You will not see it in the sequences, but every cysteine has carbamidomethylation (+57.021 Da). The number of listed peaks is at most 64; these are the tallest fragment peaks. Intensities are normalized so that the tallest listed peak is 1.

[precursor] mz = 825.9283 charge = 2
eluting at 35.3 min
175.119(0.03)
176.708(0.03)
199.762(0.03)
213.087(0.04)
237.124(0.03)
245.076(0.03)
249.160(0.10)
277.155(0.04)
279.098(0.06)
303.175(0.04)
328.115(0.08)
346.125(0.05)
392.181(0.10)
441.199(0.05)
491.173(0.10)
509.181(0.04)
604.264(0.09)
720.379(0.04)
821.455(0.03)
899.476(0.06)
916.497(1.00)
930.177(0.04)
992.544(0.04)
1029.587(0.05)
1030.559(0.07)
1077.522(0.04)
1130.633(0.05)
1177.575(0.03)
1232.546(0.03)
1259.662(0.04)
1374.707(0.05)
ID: IYDETIPVGNFVQR
Reliability: almost certain, 99%
Molecular formula: C75H115N19O23; Calculated monoisotopic mass: 1649.8413 Da; Precursor error: +0.4 ppm
Peak annotations:
175.119  y1
245.076  internal DE
249.160  a2
277.155  b2
279.098  internal YD
303.175  y2
328.115  internal DET-H2O
346.125  internal DET
392.181  b3
509.181  internal YDET
604.264  b5-H2O
720.379  y6
899.476  y8-NH3
916.497  y8
1029.587  y9
1130.633  y10
1259.662  y11
1374.707  y12

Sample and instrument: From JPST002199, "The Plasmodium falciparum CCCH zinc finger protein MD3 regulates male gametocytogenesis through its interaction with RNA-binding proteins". Experimental condition: organism: Plasmodium falciparum. Peptides were generated by digestion with trypsin. Fragmentation | HCD.